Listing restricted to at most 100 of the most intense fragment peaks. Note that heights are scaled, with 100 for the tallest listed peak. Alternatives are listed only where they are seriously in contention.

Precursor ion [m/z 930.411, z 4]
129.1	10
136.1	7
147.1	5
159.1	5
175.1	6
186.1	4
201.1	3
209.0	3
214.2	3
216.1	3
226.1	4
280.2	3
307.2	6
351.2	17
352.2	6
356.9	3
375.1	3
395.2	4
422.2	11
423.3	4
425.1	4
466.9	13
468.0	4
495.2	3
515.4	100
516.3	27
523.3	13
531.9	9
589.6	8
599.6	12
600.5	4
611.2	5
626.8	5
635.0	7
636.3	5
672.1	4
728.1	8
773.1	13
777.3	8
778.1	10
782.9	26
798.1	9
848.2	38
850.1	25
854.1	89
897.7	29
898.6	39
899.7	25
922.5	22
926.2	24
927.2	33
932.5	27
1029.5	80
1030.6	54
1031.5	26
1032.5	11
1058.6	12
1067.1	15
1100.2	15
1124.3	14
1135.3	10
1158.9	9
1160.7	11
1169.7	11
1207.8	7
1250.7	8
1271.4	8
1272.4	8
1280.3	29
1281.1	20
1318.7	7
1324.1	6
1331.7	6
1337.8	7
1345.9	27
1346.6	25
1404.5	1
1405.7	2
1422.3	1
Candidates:
1. VNHATPSAAYAHSADRDWYSDNEMPPEALSQGCK 0.90
Modifications: none
Chemical formula: C158H232N46O55S2
Calculated monoisotopic mass: 3717.6213 Da
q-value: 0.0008
Observed mass: 3717.615 Da
Order not fixed by the main ion series: V1-N2, P6-A9, Y10-A11, H12-D21, N22-E23, P26-Q31, G32-C33
Peak annotations: 129.1 (y1-H2O) | 136.1 (Imm-Y) | 147.1 (y1) | 159.1 (Imm-W) | 186.1 (a2) | 214.2 (b2) | 307.2 (y3) | 351.2 (b3) | 352.2 (b3 isotope) | 422.2 (b4) | 423.3 (b4 isotope) | 425.1 (b9 2+) | 466.9 (y9 2+) | 495.2 (a5) | 515.4 (y10 2+) | 523.3 (b5) | 773.1 (b21 3+) | 854.1 (b23 3+) | 926.2 (precursor-H2O 4+) | 932.5 (y9) | 1029.5 (y10) | 1030.6 (y10 isotope) | 1100.2 (y30 3+) | 1158.9 (b21 2+) | 1160.7 (y11) | 1280.3 (b23 2+) | 1318.7 (y23 2+) | 1345.9 (b24 2+)

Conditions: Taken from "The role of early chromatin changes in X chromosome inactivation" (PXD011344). Sample origin: Mus musculus. Conditions of this sample: strain: TX1072 female embryonic stem cell line or derived clone; material: embryonic stem cell nuclear extract; extract: anti-FLAG immunoprecipitation, on-bead digest. The digest was prepared with trypsin. Instrument used: Orbitrap Fusion. Fragmentation used: HCD. The fragment scans are low resolution (about ±0.5 m/z).